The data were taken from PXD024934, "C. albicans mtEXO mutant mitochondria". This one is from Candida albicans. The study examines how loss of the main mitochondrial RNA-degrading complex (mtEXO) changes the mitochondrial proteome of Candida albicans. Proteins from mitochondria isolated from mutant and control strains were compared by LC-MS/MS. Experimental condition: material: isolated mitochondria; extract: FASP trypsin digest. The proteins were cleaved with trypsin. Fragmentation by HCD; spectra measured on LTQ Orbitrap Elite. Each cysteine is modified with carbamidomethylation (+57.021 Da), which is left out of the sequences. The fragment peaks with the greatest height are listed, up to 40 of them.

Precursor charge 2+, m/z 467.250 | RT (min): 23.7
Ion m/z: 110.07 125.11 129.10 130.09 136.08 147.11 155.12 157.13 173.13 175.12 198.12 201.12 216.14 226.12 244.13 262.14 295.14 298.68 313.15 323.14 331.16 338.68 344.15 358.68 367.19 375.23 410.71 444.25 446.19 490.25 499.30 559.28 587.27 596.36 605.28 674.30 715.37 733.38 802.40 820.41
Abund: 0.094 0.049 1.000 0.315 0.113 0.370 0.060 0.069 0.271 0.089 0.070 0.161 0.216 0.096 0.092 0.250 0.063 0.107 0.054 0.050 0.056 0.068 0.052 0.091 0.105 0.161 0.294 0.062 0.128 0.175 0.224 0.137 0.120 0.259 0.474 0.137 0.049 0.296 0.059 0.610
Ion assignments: 147.11 is y1 +K, 262.14 is y2 +D, 375.23 is y3 +L, 490.25 is y4 +D, 605.28 is y5 +D, 733.38 is y6 +K, 367.19 is y6(2+), 820.41 is y7 +S, 410.71 is y7(2+), 201.12 is b2 +LS, 444.25 is b4 +KD, 559.28 is b5 +D, 129.10 is y1-H2O, 130.09 is y1-NH3, 244.13 is y2-H2O, 587.27 is y5-H2O, 715.37 is y6-H2O, 358.68 is y6-NH3(2+), 802.40 is y7-H2O, 173.13 is a2, 198.12 is int(SK-H2O), 216.14 is int(SK), 313.15 is int(SKD-H2O), 331.16 is int(SKD), 344.15 is int(DDL), 446.19 is int(SKDD)
Top hit: LSKDDLDK
Estimated confidence: firm
Mods: none | Theoretical neutral mass: 932.4815 Da | Cleavages seen: 7 of 7 | Protein match: Succinate dehydrogenase assembly factor 3, mitochondrial (SDH7, Q59L89) | Location: 91-98 | Neutral mass: 932.485 Da | Order taken from the database: none